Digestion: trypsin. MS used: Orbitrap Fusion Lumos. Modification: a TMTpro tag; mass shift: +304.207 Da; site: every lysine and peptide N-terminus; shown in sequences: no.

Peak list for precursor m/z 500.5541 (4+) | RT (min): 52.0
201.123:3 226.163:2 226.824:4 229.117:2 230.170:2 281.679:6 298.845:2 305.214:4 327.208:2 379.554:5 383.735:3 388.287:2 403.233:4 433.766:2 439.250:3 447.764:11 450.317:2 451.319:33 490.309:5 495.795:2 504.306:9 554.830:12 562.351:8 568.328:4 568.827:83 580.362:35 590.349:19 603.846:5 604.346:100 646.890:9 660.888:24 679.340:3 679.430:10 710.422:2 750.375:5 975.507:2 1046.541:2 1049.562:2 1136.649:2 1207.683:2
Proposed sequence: ARPHQLEAIVEK
Conf.: 99%
Formula: C77[13C]14H153N21[15N]4O24 | Calculated mass: 1998.1871 Da | Matched intensity: 81% | Backbone bonds with an ion: 8 of 11 | Residues the ladder does not order: A1-H4
Identified fragments:
- 451.319: y_1
- 226.163: y_1++
- 580.362: y_2
- 679.430: y_3
- 383.735: b_4++
- 447.764: b_5++
- 298.845: b_5+++
- 504.306: b_6++
- 1136.649: b_7
- 568.827: b_7++
- 379.554: b_7+++
- 1207.683: b_8
- 604.346: b_8++
- 403.233: b_8+++
- 660.888: b_9++
- 710.422: b_10++
- 562.351: y_2-H2O
- 281.679: y_2-H2O++
- 439.250: b_5-NH3++
- 495.795: b_6-NH3++
- 201.123: int VE-CO
- 229.117: int VE
- 305.214: intact tag